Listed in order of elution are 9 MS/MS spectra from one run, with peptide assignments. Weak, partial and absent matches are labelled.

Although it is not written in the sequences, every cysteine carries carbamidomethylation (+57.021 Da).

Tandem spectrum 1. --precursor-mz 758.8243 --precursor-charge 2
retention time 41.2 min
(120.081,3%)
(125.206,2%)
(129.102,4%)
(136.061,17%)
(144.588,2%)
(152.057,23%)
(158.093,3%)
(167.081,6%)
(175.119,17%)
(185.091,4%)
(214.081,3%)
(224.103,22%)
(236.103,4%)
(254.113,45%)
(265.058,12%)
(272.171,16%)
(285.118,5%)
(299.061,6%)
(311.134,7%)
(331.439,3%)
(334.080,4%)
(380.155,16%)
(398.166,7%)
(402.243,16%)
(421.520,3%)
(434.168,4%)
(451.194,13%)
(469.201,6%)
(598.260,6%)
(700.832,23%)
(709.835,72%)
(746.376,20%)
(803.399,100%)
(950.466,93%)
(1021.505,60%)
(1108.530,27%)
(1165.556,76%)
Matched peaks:
m/z 175.12: y1
m/z 402.24: y3
m/z 746.38: y6
m/z 803.40: y7
m/z 950.47: y8
m/z 1021.51: y9
m/z 1108.53: y10
m/z 1165.56: y11
m/z 265.06: b2
m/z 158.09: y1-NH3
m/z 167.08: b2-H3PO4
m/z 254.11: b3-H3PO4
m/z 334.08: b3-H2O
m/z 311.13: b4-H3PO4
m/z 398.17: b5-H3PO4
m/z 469.20: b6-H3PO4
m/z 709.84: precursor-H3PO4^2
m/z 185.09: int PS
m/z 120.08: imm F
Call: S[+79.9663]PSGSAFGSQENLR
How sure: strong, 90%
Also possible: SPS[+79.9663]GSAFGSQENLR (very weak, 5%)
Too few site-determining ions to place the modification firmly.
Chemical formula: C59H94N19O26P
Bond coverage: 9 of 13

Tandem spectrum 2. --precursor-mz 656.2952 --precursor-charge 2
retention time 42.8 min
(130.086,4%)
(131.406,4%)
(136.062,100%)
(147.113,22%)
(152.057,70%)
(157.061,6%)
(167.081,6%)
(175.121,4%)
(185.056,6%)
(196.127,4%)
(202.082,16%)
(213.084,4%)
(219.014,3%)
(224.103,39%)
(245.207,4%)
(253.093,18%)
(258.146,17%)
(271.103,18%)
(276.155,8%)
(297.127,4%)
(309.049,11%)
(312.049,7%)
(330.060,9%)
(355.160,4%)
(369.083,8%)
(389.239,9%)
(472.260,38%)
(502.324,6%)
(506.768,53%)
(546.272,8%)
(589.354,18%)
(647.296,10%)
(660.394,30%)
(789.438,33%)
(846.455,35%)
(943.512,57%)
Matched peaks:
m/z 147.11: y1
m/z 276.16: y2
m/z 389.24: y3
m/z 502.32: y4
m/z 589.35: y5
m/z 660.39: y6
m/z 789.44: y7
m/z 846.46: y8
m/z 943.51: y9
m/z 472.26: y9^2
m/z 202.08: b2
m/z 369.08: b3
m/z 130.09: y1-NH3
m/z 258.15: y2-H2O
m/z 506.77: y10-H3PO4^2
m/z 185.06: b2-NH3
m/z 271.10: b3-H3PO4
m/z 647.30: precursor-H2O^2
m/z 355.16: int PGEA
Call: NSS[+79.9663]PGEASLLEK
How sure: very strong, 99%
Chemical formula: C51H87N14O24P
Bond coverage: 10 of 11

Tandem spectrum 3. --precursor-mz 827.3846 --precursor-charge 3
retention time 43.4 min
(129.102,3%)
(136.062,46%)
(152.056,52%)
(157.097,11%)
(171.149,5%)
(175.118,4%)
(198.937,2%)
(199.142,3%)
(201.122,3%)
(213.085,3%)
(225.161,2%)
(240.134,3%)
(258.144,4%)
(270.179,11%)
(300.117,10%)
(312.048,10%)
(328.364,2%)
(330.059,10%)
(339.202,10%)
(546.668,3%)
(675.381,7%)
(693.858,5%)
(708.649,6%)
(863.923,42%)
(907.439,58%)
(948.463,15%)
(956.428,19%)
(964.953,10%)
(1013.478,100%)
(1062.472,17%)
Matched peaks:
m/z 175.12: y1
m/z 675.38: y7
m/z 948.46: y10
m/z 956.43: y19^2
m/z 1062.47: y21^2
m/z 157.10: b2
m/z 270.18: b3
m/z 693.86: y14-H3PO4^2
m/z 863.92: y18-H3PO4^2
m/z 907.44: y19-H3PO4^2
m/z 964.95: y20-H3PO4^2
m/z 1013.48: y21-H3PO4^2
m/z 339.20: b4-H2O
m/z 129.10: a2
m/z 201.12: int LS
m/z 213.09: int PD
m/z 240.13: int GLS-H2O
m/z 258.14: int GLS
m/z 300.12: int SPD
Call: VGLSPDSPAGDRNS[+79.9663]VGSEGSVGSIR
How sure: strong, 85%
Also possible: something unlisted (very weak, 15%)
Chemical formula: C97H163N32O42P
Bond coverage: 7 of 24

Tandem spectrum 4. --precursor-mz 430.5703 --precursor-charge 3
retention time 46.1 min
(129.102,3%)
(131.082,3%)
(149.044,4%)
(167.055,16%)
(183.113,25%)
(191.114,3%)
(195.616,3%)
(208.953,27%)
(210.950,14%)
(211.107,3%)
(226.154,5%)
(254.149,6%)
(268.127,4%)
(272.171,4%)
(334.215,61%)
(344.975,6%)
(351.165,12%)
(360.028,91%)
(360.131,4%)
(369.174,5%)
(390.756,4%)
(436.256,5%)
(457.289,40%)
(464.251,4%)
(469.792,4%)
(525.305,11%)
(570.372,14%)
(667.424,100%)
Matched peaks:
m/z 272.17: y2
m/z 457.29: y4
m/z 570.37: y5
m/z 667.42: y6
m/z 334.22: y6^2
m/z 390.76: y7^2
m/z 469.79: y9^2
m/z 254.15: b3-H3PO4
m/z 525.31: b6-H3PO4
m/z 226.15: int KP
Call: AS[+79.9663]LGTLPLGKPR
How sure: very strong, 98%
Chemical formula: C54H97N16O18P
Bond coverage: 6 of 11

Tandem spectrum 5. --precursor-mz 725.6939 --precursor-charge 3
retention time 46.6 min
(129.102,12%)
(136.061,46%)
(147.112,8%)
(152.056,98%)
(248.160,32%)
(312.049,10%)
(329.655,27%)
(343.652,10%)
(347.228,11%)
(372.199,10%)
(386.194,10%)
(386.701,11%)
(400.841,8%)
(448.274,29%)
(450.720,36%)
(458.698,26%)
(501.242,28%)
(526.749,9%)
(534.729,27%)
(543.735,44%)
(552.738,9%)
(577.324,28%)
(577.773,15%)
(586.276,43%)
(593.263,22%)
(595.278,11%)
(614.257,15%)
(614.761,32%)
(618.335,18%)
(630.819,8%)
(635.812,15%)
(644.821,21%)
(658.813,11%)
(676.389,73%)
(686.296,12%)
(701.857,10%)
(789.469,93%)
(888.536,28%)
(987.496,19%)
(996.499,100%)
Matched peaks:
m/z 147.11: y1
m/z 248.16: y2
m/z 347.23: y3
m/z 448.27: y4
m/z 676.39: y6
m/z 789.47: y7
m/z 888.54: y8
m/z 129.10: y1-H2O
m/z 386.19: b8-H3PO4^2
m/z 450.72: b9-H3PO4^2
m/z 501.24: b10-H3PO4^2
m/z 595.28: b12-H3PO4^2
m/z 644.82: b13-H3PO4^2
Call: LS[+79.9663]GGHSLHETSTVLVETVTK
How sure: weak, 55%
Also possible: LSGGHS[+79.9663]LHETSTVLVETVTK (very weak, 35%); LSGGHSLHET[+79.9663]STVLVETVTK (very weak, 5%)
Too few site-determining ions to place the modification firmly.

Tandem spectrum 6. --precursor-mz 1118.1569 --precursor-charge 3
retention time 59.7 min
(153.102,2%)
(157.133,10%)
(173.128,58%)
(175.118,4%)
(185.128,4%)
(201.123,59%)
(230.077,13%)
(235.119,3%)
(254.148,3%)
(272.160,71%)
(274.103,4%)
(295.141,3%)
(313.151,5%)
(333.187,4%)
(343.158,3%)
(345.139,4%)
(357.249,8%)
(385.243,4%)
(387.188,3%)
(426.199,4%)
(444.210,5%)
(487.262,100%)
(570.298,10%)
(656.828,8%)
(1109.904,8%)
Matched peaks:
m/z 175.12: y1
m/z 333.19: y3
m/z 487.26: y5
m/z 201.12: b2
m/z 272.16: b3
m/z 385.24: b4
m/z 570.30: y6-H3PO4
m/z 254.15: b3-H2O
m/z 173.13: a2
m/z 357.25: a4
m/z 157.13: int AI-CO
m/z 185.13: int AI
m/z 235.12: int PH
m/z 274.10: int SDA
m/z 313.15: int PGGT
m/z 345.14: int SDAA
m/z 387.19: int AISD
Call: TVAISDAAQLPHDYCTT[+79.9663]PGGTLFSTT[+79.9663]PGGTR
How sure: very weak, 20%
Also possible: TVAISDAAQLPHDYCTTPGGTLFS[+79.9663]TT[+79.9663]PGGTR (very weak, 5%); TVAIS[+79.9663]DAAQLPHDYCTTPGGTLFSTT[+79.9663]PGGTR (very weak, 5%); TVAISDAAQLPHDYCT[+79.9663]TPGGTLFSTT[+79.9663]PGGTR (very weak, 5%); something unlisted (moderate, 65%)
Too few site-determining ions to place the modification firmly.

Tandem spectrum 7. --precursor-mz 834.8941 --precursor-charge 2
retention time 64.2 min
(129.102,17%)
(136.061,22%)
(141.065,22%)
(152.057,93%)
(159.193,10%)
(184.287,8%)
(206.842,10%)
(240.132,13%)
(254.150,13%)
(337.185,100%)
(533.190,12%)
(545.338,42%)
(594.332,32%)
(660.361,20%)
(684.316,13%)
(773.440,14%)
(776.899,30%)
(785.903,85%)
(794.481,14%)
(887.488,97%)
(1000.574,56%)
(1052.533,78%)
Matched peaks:
m/z 545.34: y5
m/z 660.36: y6
m/z 773.44: y7
m/z 887.49: y8
m/z 1000.57: y9
m/z 684.32: b6-H3PO4
m/z 785.90: precursor-H3PO4^2
Call: [+42.0106]-S[+79.9663]DSEKLNLDSIIGR
How sure: moderate, 70%
Also possible: [+42.0106]-SDS[+79.9663]EKLNLDSIIGR (very weak, 20%)
Too few site-determining ions to place the modification firmly.

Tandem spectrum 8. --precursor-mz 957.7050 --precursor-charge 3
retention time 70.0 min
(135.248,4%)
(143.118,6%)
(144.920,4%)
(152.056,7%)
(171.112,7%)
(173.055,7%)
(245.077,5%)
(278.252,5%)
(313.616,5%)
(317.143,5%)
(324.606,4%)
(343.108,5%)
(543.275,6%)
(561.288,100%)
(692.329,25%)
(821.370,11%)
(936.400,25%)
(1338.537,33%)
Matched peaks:
m/z 561.29: y5
m/z 692.33: y6
m/z 821.37: y7
m/z 936.40: y8
m/z 1338.54: y12
m/z 543.28: y5-H2O
m/z 143.12: int GL-CO
m/z 171.11: int GL
m/z 173.06: int GD
m/z 245.08: int DE
Call: [+42.0106]-MMNNSGYS[+79.9663]DAGLGLGDETDEMPSTEK
How sure: very weak, 25%
Also possible: [+42.0106]-MMNNS[+79.9663]GYSDAGLGLGDETDEMPSTEK (very weak, 25%); [+42.0106]-MMNNSGY[+79.9663]SDAGLGLGDETDEMPSTEK (very weak, 5%); something unlisted (weak, 45%)
Too few site-determining ions to place the modification firmly.

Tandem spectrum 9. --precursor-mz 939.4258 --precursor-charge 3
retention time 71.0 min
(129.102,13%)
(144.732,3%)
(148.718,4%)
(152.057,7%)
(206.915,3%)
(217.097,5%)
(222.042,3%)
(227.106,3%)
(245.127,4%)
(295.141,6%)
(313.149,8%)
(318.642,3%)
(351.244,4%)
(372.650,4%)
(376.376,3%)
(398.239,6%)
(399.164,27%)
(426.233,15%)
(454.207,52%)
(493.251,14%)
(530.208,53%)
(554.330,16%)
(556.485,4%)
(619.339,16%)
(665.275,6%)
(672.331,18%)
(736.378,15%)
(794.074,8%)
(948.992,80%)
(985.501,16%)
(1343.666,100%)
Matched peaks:
m/z 619.34: y5
m/z 985.50: y9
m/z 493.25: y9^2
m/z 1343.67: y13
m/z 672.33: y13^2
m/z 736.38: y14^2
m/z 948.99: y19^2
m/z 399.16: b4-H3PO4
m/z 530.21: b5-H3PO4
m/z 245.13: int PF
m/z 313.15: int PGSA
m/z 426.23: int PGSAL
m/z 554.33: int PGSALK
Call: [-17.0265]-QAFS[+79.9663]MYEPGSALKPFGGPPGDELTTR
How sure: moderate, 75%
Also possible: [-17.0265]-QAFSMY[+79.9663]EPGSALKPFGGPPGDELTTR (very weak, 10%)
Too few site-determining ions to place the modification firmly.

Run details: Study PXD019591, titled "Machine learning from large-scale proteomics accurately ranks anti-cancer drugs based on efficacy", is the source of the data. The sample material stems from Homo sapiens. Urea lysis, trypsin digestion, Oasis HLB desalting, TiO2 phosphopeptide enrichment; LC-MS/MS on Dionex UltiMate 3000 with Q Exactive Plus, 60 min gradient, data-dependent HCD acquisition. The protease here was trypsin. The mass spectrometer used for acquisition was Q Exactive Plus.